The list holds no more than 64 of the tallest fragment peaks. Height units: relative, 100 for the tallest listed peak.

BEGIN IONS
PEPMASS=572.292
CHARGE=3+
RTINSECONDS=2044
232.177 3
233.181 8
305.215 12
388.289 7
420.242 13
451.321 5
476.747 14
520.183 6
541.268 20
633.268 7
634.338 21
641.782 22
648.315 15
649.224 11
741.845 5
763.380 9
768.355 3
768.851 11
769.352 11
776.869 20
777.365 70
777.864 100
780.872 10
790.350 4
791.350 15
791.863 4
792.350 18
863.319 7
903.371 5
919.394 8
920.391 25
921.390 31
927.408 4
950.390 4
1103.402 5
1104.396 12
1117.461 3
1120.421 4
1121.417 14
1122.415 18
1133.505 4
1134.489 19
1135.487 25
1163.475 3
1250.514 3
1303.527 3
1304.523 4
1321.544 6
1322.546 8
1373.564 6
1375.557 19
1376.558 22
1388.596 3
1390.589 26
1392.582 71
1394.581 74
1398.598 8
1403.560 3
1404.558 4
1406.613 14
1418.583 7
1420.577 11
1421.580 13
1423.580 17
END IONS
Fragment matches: nothing assigned
Top candidate: none found
Observed mass: 1713.854 Da

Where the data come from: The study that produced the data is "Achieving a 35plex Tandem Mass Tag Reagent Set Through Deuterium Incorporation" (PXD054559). The sample was sourced from Homo sapiens. Sample details: material: cells. The protease here was trypsin. Fragmentation mode: HCD.